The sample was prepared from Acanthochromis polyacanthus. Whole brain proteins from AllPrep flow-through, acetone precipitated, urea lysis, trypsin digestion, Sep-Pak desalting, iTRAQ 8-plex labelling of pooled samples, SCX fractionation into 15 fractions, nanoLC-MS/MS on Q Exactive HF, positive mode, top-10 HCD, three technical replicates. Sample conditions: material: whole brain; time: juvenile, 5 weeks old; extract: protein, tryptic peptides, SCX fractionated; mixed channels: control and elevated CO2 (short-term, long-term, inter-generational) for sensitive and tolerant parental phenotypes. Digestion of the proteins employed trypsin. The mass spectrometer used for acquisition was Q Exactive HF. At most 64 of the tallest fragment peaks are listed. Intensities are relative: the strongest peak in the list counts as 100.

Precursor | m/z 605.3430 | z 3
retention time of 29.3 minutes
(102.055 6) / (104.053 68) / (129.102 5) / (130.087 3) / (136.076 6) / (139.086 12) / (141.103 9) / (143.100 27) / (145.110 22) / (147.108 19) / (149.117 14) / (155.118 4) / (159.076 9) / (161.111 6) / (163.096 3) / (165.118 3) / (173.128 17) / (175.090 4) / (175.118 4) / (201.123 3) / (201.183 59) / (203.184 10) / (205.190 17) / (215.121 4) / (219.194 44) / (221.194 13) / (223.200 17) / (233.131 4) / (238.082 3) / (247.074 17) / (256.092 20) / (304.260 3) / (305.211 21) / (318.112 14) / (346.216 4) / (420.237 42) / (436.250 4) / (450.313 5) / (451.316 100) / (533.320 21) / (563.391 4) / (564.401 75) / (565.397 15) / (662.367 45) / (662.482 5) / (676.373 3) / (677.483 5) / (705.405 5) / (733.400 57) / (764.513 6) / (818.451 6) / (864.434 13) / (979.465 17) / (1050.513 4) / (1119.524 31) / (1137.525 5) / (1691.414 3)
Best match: (itraq8)-DIEAMDASILK(itraq8) 99%
Modified residues: an iTRAQ 8-plex tag on the N-terminus and an iTRAQ 8-plex tag on K11
Theoretical neutral mass: 1813.0117 Da
Error: -2.5 ppm
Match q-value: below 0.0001
Marked peaks: 451.316 y1 +K(itraq8), 564.401 y2 +L, 677.483 y3 +I, 764.513 y4 +S, 420.237 b1 +(itraq8)-D, 533.320 b2 +I, 662.367 b3 +E, 733.400 b4 +A, 864.434 b5 +M, 979.465 b6 +D, 1050.513 b7 +A, 1137.525 b8 +S, 1119.524 b8-18, 705.405 a4, 159.076 internal AS, 173.128 internal SI-28, 201.123 internal SI, 247.074 internal MD, 318.112 internal AMD, 102.055 immonium E, 104.053 immonium M, 305.211 whole tag